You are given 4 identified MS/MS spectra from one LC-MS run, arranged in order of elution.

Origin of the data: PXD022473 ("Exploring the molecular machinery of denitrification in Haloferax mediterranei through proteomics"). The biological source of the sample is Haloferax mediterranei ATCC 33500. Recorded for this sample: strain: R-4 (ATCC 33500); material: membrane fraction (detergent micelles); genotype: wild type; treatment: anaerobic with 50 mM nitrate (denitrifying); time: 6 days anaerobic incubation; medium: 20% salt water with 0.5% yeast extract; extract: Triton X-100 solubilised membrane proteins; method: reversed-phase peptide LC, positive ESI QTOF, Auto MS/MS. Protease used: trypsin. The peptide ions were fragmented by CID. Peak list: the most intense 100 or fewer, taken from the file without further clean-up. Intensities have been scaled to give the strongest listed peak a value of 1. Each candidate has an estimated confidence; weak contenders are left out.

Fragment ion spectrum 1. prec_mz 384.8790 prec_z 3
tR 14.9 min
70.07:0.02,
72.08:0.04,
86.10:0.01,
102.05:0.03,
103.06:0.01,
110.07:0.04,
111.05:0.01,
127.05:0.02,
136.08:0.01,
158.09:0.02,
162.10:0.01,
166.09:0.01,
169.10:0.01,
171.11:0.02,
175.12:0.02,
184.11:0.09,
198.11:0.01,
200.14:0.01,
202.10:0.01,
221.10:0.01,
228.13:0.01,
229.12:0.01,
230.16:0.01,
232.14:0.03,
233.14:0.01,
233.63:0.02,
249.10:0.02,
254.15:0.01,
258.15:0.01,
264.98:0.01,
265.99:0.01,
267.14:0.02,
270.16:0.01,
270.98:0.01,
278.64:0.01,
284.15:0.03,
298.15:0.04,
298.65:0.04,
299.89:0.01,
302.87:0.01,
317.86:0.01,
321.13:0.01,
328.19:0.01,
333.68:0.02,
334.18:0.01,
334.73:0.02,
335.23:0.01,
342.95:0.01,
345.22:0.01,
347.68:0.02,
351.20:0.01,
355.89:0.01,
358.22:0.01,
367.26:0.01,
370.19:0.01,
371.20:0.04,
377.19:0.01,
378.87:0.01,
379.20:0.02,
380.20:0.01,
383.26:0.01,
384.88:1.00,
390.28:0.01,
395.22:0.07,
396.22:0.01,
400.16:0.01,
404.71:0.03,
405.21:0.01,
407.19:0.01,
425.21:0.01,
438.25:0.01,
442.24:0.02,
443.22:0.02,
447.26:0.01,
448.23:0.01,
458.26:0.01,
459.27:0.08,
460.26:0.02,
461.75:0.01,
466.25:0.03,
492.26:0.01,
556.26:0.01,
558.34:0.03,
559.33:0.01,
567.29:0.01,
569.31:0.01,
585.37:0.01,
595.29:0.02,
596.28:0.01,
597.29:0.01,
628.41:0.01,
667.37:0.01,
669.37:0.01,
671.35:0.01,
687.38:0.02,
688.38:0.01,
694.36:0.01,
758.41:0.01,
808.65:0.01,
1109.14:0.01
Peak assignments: 384.88 precursor^3+ | 459.27 y4 | 395.22 b3 | 110.07 imm H | 72.08 imm V | 298.15 b5^2+ | 371.20 y7-NH3^2+ | 558.34 y5 | 232.14 y2 | 466.25 b4 | 404.71 b7^2+ | 102.05 imm E | 158.09 y1-NH3 | 687.38 y6 | 233.63 b4^2+ | 595.29 b5 | 175.12 y1 | 379.20 precursor-NH3^3+ | 171.11 internal LG | 347.68 b6^2+ | 442.24 y4-NH3 | 198.11 b3^2+ | 258.15 b2 | 448.23 y8^2+ | 345.22 y3 | 86.10 imm L/I | 396.22 b3 isotope | 328.19 y3-NH3 | 596.28 b5 isotope | 229.12 internal EV | 669.37 y6-H2O | 405.21 b7^2+ isotope | 688.38 y6 isotope | 378.87 precursor-H2O^3+ | 758.41 y7 | 694.36 b6 | 230.16 a2
Suggested sequence: RTHAEVNLGR
Assignment confidence: 99%
Next best: none

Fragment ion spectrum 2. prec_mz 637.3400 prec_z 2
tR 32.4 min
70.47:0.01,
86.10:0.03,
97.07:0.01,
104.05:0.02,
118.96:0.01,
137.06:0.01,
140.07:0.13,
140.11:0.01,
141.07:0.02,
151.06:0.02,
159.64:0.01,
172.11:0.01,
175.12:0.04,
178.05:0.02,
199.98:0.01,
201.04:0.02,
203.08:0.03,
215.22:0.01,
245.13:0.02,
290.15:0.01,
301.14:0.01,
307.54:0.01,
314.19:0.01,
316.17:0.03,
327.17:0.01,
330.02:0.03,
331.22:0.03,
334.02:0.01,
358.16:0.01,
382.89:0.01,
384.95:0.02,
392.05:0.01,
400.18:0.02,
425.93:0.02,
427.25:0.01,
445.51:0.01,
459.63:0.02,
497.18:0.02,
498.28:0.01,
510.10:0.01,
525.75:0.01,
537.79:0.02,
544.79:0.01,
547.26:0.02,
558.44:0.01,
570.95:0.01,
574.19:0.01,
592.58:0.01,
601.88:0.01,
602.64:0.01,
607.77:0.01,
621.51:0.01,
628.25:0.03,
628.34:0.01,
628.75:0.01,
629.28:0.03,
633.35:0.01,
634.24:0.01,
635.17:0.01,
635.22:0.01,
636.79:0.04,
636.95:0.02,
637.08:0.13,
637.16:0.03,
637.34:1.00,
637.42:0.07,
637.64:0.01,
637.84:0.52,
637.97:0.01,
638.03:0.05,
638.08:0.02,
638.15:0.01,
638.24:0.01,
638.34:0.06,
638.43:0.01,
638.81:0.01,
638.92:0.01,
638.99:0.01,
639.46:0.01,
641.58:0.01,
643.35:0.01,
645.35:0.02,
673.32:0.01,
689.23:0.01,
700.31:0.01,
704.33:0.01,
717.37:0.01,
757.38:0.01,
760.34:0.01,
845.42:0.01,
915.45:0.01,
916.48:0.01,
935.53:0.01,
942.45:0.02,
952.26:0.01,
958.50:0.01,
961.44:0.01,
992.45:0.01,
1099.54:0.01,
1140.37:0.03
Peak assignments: 637.34 precursor^2+ | 637.84 precursor^2+ isotope | 175.12 y1 | 316.17 b3 | 203.08 b2 | 331.22 y2 | 86.10 imm L/I | 104.05 imm M | 645.35 y5 | 757.38 b7 | 1099.54 b10 | 628.34 precursor-H2O^2+ | 427.25 internal ILEA | 845.42 y7 | 314.19 y2-NH3 | 958.50 y8
Suggested sequence: AMILEAQGERR
Assignment confidence: 99%
Next best: none

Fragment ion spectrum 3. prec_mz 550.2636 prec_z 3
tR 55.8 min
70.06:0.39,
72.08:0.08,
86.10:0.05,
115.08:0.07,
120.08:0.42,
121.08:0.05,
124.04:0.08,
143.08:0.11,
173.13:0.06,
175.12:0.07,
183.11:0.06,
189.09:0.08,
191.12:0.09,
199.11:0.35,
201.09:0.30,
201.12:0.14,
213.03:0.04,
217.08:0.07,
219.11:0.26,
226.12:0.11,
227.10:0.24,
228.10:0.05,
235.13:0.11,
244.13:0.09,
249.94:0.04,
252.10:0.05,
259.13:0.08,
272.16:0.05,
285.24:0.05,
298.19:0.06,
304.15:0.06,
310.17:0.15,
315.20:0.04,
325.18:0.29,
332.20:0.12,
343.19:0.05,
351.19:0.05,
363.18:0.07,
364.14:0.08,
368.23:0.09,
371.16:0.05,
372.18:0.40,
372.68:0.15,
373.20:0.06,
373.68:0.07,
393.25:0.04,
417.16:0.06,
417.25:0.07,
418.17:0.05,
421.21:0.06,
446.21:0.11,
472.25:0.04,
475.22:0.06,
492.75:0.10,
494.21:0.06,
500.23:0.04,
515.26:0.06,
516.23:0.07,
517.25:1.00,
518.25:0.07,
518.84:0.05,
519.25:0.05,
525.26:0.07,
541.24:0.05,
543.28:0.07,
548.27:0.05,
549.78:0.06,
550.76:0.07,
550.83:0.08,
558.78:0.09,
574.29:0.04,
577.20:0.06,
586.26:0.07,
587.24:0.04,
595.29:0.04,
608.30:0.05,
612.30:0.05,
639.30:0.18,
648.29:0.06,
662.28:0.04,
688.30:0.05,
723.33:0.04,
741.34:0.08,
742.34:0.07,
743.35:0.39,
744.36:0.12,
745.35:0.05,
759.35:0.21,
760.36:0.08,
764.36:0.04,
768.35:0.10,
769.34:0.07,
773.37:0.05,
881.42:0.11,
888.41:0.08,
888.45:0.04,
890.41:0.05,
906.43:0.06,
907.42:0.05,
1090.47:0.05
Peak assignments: 517.25 y4 | 120.08 imm F | 372.18 y6^2+ | 70.06 imm P | 743.35 y6 | 201.09 internal AE | 325.18 b4-H2O | 227.10 internal PE | 759.35 b8 | 372.68 y6^2+ isotope | 201.12 internal TV | 744.36 y6 isotope | 226.12 b3-H2O | 143.08 b2 | 244.13 b3 | 259.13 y4^2+ | 189.09 internal TD-CO | 741.34 b8-H2O | 888.41 b9-H2O | 72.08 imm V | 175.12 y1 | 363.18 y6-H2O^2+ | 217.08 internal TD | 525.26 b6-H2O | 742.34 b8-H2O isotope | 543.28 b6 | 906.43 b9 | 417.16 internal AETD | 183.11 internal TV-H2O | 890.41 y7 | 272.16 internal ATV | 343.19 b4 | 121.08 imm F isotope | 745.35 y13-NH3^2+ | 500.23 y4-NH3
Suggested sequence: AATVAETDFPEPMNR
Assignment confidence: 90%
Next best: none

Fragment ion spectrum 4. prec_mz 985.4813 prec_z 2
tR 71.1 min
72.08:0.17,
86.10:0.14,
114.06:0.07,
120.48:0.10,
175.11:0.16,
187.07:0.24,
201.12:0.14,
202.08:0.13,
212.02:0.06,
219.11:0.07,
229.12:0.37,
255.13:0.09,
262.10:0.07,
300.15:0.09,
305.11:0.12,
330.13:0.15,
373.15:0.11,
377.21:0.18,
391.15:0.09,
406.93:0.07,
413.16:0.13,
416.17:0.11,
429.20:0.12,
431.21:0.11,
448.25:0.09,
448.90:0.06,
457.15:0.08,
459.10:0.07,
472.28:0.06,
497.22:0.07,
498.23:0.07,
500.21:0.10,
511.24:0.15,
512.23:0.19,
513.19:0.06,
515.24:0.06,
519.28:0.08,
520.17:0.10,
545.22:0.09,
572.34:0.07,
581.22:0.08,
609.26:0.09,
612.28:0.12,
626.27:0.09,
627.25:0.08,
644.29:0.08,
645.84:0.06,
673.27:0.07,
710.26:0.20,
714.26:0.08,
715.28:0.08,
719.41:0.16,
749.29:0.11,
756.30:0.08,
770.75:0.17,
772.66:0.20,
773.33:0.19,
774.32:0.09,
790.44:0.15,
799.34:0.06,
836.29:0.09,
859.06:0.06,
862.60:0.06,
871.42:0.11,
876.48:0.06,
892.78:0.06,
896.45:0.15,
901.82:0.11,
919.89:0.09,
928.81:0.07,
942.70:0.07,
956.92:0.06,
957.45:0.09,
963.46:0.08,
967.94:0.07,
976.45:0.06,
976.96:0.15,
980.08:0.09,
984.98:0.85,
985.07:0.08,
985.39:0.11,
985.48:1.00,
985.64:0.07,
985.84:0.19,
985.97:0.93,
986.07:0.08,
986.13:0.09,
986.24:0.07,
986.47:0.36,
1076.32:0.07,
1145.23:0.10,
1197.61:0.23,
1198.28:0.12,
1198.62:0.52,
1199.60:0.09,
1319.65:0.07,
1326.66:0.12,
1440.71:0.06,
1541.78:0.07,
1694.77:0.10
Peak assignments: 985.48 precursor^2+ | 985.97 precursor^2+ isotope | 229.12 b2 | 1197.61 y11 | 512.23 b5-H2O | 773.33 b7 | 377.21 y3 | 72.08 imm V | 719.41 y7 | 976.96 precursor-NH3^2+ | 790.44 y8 | 86.10 imm L/I | 201.12 a2 | 1326.66 y12 | 429.20 b4 | 871.42 y16^2+ | 1694.77 b16 | 448.25 y4 | 626.27 b6-H2O | 300.15 b3 | 519.28 y5 | 644.29 b6 | 627.25 b6-NH3 | 756.30 b7-NH3 | 976.45 precursor-H2O^2+ | 1440.71 y13
Suggested sequence: VEAETNEPFYASLAATTR
Assignment confidence: 99%
Next best: none